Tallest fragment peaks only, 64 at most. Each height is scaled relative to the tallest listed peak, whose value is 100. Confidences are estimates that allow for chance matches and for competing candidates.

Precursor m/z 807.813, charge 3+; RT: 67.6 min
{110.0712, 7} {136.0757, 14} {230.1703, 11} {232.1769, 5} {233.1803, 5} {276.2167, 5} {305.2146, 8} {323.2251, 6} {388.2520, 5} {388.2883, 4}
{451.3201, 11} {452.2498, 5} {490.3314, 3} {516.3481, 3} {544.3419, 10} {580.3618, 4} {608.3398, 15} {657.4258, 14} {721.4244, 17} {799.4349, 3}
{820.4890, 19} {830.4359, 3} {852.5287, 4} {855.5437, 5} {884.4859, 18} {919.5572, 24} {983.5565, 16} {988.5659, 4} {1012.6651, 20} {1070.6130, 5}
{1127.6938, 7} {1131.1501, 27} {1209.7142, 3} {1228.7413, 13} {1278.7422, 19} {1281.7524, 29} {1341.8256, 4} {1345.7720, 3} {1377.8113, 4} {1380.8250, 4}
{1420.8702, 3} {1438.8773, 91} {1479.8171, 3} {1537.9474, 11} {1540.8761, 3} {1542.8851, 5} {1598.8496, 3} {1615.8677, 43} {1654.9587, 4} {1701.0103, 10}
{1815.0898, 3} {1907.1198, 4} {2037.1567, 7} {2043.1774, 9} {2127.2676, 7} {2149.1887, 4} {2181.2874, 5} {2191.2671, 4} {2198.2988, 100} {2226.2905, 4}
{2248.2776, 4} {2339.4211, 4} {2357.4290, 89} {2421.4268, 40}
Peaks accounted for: y1+ = 451.32 | y2+ = 580.36 | y3+ = 1012.67 | y4+ = 1127.69 | y5+ = 1228.74 | y6+ = 1341.83 | y7+ = 1438.88 | y8+ = 1537.95 | y9+ = 1701.01 | b1+ = 452.25 | b3+ = 608.34 | b4+ = 721.42 | b5+ = 884.49 | b6+ = 983.56 | y7-H2O+ = 1420.87 | b3-CH4SO+ = 544.34 | b4-CH4SO+ = 657.43 | b5-CH4SO+ = 820.49 | b6-CH4SO+ = 919.56 | b10-CH4SO+ = 1345.77 | b12-CH4SO+ = 1907.12 | p+ = 2421.43 | int. PLTDK[+304.2071]E = 988.57 | imm. Y = 136.08 | cleaved tag = 305.21
Candidates, best first: {"[+304.2071]-M[+15.9949]GVIYVPLTDK[+304.2071]EK[+304.2071]": "secure"}
Chemical formula: C92[13C]21H188N18[15N]6O30S | Explained intensity: 46% | Backbone bonds with an ion: 11 of 12 | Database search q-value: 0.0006 | Protein: Protein-L-isoaspartate(D-aspartate) O-methyltransferase (Pcmt1, P22062) | Protein positions: 209-221 | Species: Rattus norvegicus

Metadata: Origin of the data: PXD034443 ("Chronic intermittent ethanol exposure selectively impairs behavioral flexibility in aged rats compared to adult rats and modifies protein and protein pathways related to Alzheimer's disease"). Organism of origin: Rattus norvegicus. Experimental condition: material: hippocampus; time: aged (70 weeks old at start); tmt mix: ethanol gavage and water gavage rats; fraction: 13. The proteins were cleaved with trypsin. Tandem mass spectra were obtained on Q Exactive HF.